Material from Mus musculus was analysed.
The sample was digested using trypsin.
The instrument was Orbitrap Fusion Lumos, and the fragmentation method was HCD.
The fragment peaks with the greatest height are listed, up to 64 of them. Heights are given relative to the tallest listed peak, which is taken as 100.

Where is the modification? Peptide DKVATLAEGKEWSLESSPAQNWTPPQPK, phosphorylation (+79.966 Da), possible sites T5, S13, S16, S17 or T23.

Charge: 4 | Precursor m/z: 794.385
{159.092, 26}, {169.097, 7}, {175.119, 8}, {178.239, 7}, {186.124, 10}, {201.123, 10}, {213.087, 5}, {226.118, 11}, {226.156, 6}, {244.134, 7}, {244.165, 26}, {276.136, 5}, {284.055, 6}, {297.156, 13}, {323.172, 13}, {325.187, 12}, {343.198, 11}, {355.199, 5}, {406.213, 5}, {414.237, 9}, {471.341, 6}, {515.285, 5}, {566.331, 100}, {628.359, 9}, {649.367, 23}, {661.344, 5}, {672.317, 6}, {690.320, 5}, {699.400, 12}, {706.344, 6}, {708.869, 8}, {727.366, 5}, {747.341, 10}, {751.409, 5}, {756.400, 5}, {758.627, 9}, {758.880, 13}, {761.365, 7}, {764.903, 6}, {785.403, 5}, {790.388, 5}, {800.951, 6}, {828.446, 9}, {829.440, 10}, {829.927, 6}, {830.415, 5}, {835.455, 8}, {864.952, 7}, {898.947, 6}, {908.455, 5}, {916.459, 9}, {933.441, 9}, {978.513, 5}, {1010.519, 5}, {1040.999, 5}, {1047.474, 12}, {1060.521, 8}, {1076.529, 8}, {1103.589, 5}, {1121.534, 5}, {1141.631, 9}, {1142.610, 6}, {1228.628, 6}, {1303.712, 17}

On the basis of y6 at 747.341, y7 at 933.441 and y8 at 1047.474, the site that fits is T23, not S17. Fits T23, not S16: y6 at 747.341, y7 at 933.441 and y8 at 1047.474. Evidence: y6 at 747.341, b15++ at 829.440 and y8 at 1047.474. Fits T23. Does not fit S13. The residue carrying it is T23: DKVATLAEGKEWSLESSPAQNWT[+79.9663]PPQPK.

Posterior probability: 0.99
Annotated peaks: immonium W (159.092) | int(PA) (169.097) | int(GK) (186.124) | int(SL) (201.123) | b2-H2O (226.118) | y2-H2O (226.156) | y2 (244.165) | int(PAQ) (297.156) | int(PPQ) (323.172) | b3-H2O (325.187) | b3 (343.198) | y3-NH3 (355.199) | b8-NH3++ (406.213) | b4 (414.237) | b5 (515.285) | y5 (566.331) | b6 (628.359) | y6-H3PO4 (649.367) | y11++ (672.317) | b7 (699.400) | y6 (747.341) | b14-NH3++ (756.400) | b14++ (764.903) | b8 (828.446) | b15++ (829.440) | y7-H3PO4 (835.455) | b17++ (916.459) | y7 (933.441) | y8 (1047.474) | b21++ (1121.534) | b11 (1142.610)